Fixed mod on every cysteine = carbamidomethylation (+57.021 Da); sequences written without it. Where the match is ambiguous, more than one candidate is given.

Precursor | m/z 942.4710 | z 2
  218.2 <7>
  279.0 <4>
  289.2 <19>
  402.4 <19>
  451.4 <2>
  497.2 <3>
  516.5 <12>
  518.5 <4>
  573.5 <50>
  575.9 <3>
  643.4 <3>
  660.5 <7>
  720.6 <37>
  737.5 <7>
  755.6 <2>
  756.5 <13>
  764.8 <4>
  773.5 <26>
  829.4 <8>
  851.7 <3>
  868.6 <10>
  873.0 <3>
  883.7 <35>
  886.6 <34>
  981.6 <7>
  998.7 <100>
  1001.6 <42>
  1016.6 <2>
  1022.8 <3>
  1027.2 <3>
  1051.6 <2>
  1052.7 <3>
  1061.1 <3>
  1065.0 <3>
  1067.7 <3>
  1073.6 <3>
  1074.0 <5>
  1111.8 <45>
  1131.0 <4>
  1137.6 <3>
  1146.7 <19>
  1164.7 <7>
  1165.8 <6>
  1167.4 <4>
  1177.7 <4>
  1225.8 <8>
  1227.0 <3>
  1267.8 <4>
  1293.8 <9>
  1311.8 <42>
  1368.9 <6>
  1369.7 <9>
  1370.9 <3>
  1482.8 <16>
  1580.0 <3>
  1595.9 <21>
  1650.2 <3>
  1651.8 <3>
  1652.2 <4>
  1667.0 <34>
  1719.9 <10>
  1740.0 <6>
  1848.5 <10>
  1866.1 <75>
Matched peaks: 218.2: y2 +AK, 289.2: y3 +A, 516.5: y5 +NL, 573.5: y6 +G, 720.6: y7 +F, 883.7: y8 +Y, 998.7: y9 +D, 1111.8: y10 +I, 660.5: b6, 773.5: b7 +I, 886.6: b8 +I, 1001.6: b9 +D, 1164.7: b10 +Y, 1311.8: b11 +F, 1368.9: b12 +G, 1595.9: b14 +NL, 1667.0: b15 +A, 981.6: y9-NH3, 643.4: b6-NH3, 755.6: b7-H2O, 756.5: b7-NH3, 868.6: b8-H2O, 1146.7: b10-H2O, 1293.8: b11-H2O, 1719.9: b16-H2O, 402.4: b4 or y4, 1482.8: b13 or y13, 1165.8: b10 isotope
Possible sequences:
  NLSSEEIIDYFGNLAAK | 99%
Modifications: none
Elemental formula: C84H130N20O29
Bonds covered: 9 of 16
From protein: Enolase (eno, A0A975BAD1)
Taxon: Desulfonema limicola
Measured neutral mass: 1882.927 Da
Order not fixed by the main ion series: N1-E6, N13-L14, A16-K17

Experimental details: Organism(s): Desulfonema limicola str. Jadebusen. Enzyme: trypsin. The instrument was Bruker Daltonics amaZon series. Fragments were measured at unit resolution, so match them within 0.5 m/z.